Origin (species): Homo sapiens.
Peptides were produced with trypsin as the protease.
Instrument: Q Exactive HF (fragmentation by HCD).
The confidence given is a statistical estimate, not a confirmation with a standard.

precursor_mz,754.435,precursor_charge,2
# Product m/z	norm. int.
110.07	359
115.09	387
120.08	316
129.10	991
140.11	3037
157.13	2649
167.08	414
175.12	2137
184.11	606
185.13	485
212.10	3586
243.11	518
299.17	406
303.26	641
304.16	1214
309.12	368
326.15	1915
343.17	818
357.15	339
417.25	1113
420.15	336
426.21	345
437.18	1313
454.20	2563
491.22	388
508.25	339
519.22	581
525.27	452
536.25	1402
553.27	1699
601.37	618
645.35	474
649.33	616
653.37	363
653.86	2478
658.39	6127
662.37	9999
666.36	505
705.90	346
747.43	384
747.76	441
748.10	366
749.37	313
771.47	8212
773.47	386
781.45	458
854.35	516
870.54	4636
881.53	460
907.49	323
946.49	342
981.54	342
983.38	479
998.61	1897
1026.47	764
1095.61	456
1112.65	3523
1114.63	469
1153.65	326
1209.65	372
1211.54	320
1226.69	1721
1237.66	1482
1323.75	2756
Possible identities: {"AIPNNQVLGK(prop)IER": "probable"}
Modified residues: propionylation on K10 | Explained intensity: 73% | Cleavages seen: 11 of 12 | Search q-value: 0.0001 | Protein: Endothelial differentiation-related factor 1 (EDF1, O60869) | Location: 114-126 | Measured neutral mass: 1506.855 Da | Order not shown by the fragments: A1-I2
Peak assignments:
- y1, 175.12
- y2, 304.16
- y3, 417.25
- y4, 601.37
- y5, 658.39
- y6, 771.47
- y7, 870.54
- y8, 998.61
- y9, 1112.65
- y10, 1226.69
- y11, 1323.75
- y11^2, 662.37
- b2, 185.13
- y11-H2O^2, 653.37
- y11-NH3^2, 653.86
- a2, 157.13
- PN-CO internal, 184.11
- PN internal, 212.10
- NQ internal, 243.11
- PNN internal, 326.15
- NNQ internal, 357.15
- PNNQ internal, 454.20
- PNNQV internal, 553.27
- PNNQVL internal, 666.36